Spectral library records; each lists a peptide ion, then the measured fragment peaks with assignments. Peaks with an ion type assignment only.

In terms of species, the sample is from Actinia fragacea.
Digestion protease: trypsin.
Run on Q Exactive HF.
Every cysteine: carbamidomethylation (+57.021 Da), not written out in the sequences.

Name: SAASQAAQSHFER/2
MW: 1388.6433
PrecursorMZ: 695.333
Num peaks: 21
101.0704 779 Q immonium
110.0710 962 H immonium
131.0806 311 a2+
159.0750 696 b2+
175.1184 999 y1+
212.1010 208 b3-H2O+
230.1115 378 b3+
287.1324 304 y2-NH3+
451.2264 244 y3+
528.7407 226 y9-NH3++
588.2856 225 y4+
675.3102 442 y5+
686.3092 215 parent-H2O++
686.8054 608 parent-NH3++
786.3428 340 y6-NH3+
803.3675 436 y6+
874.4084 854 y7+
945.4359 837 y8+
1073.5035 351 y9+
1086.5112 471 b11+
1160.5255 360 y10+
Probability: 99%

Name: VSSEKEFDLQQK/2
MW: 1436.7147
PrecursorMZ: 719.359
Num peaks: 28
101.0708 264 Q immonium
129.1018 999 y1-H2O+
130.0857 162 y1-NH3+
147.1122 430 y1+
159.1121 315 a2+
169.0963 254 b2-H2O+
187.1069 357 b2+
217.0810 199 internal SE
256.1281 228 b3-H2O+
257.1232 138 internal QQ
257.1590 207 y2-H2O+
258.1435 551 y2-NH3+
275.1700 330 y2+
357.1753 193 internal DLQ
385.1693 309 b4-H2O+
386.2017 174 y3-NH3+
403.1804 321 b4+
516.3104 356 y4+
626.3099 145 y10++
626.8121 156 y10++ isotope
631.3360 167 y5+
660.3168 160 b6+
669.8275 360 y11++
778.4041 304 y6+
907.4493 381 y7+
922.4081 169 b8+
1035.5425 226 y8+
1164.5748 120 y9+
Probability: 90%

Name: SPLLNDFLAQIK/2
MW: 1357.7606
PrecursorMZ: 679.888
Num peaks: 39
120.0804 211 F immonium
129.1017 257 y1-H2O+
130.0858 138 y1-NH3+
147.1122 315 y1+
157.0964 614 a2+
183.1484 270 internal PL-CO
185.0914 739 b2+
185.1276 87 internal LA
199.1796 161 internal LL-CO
211.1431 305 internal PL
227.1745 80 internal LL
228.1331 60 internal LN
230.0763 64 internal ND
260.1961 197 y2+
280.1642 196 b3-H2O+
298.1747 972 b3+
313.1844 97 internal LAQ
324.2263 135 internal PLL
370.2434 107 y3-H2O+
371.2285 117 y3-NH3+
376.1846 93 internal DFL
377.1432 183 internal NDF
383.2639 103 a4+
388.2532 122 y3+
411.2576 125 b4+
459.2889 369 y4+
490.2275 106 internal LNDF
572.3714 162 y5+
636.3698 244 y11++
640.3227 75 b6+
671.3755 75 parent-NH3++
719.4381 197 y6+
834.4649 338 y7+
900.4739 74 b8+
931.4773 172 y8-NH3+
948.5108 999 y8+
1061.5940 736 y9+
1157.6510 71 y10-NH3+
1174.6781 351 y10+
Probability: 99%

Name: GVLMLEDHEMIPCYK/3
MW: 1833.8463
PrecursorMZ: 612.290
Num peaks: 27
102.0548 160 E immonium
104.0528 145 M immonium
110.0711 168 H immonium
129.1017 999 a2+
130.0856 89 y1-NH3+
136.0751 293 Y immonium
147.1120 199 y1+
157.0964 312 b2+
217.1352 236 internal LM-CO
230.0938 57 internal PC-CO
243.1329 63 internal LE
245.1307 151 internal LM
258.0891 153 internal PC
270.1791 147 b3+
310.1738 180 y2+
470.2031 73 y3+
539.2429 110 y8++
567.2561 781 y4+
596.7558 120 y9++
661.2754 91 y10++
680.3375 76 y5+
717.8174 248 y11++
783.3374 159 y12++
811.3760 93 y6+
839.8784 112 y13++
840.3839 140 y13++ isotope
940.4175 100 y7+
Probability: 99%